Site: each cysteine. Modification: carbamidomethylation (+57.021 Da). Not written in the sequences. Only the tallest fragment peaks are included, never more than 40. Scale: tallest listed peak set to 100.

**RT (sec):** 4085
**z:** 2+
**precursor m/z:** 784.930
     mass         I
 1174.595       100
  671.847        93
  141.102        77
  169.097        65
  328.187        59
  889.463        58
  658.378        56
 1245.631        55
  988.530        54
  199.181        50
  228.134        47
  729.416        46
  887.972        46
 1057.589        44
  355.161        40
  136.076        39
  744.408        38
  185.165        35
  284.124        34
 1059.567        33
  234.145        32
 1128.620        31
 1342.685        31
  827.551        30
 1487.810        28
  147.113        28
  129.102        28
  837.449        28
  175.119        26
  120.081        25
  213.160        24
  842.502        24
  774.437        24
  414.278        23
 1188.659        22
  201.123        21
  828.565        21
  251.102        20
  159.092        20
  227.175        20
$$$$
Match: LLPAN(+0.98)AVDLENALSK
Conf.: 99%
PTMs: deamidation on N5; Share of listed intensity explained: 47%; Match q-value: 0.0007; Residues whose order the peaks leave open: L9-L13
Assignments: y1-H2O (129.102) | y1 (147.113) | a2 (199.181) | b2 (227.175) | y2 (234.145) | int. PAN(+0.98) (284.124) | int. VDL (328.187) | int. PAN(+0.98)A (355.161) | y13++ (671.847) | y7 (774.437) | y8 (889.463) | y9 (988.530) | y10 (1059.567) | y11 (1174.595) | y12 (1245.631) | y13 (1342.685)

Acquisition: The sample: organism: Metallosphaera javensis; material: whole cells; treatment: none (host monoculture). Digestion of the proteins employed trypsin. Tandem mass spectra were obtained on Orbitrap Exploris 480 by means of HCD fragmentation.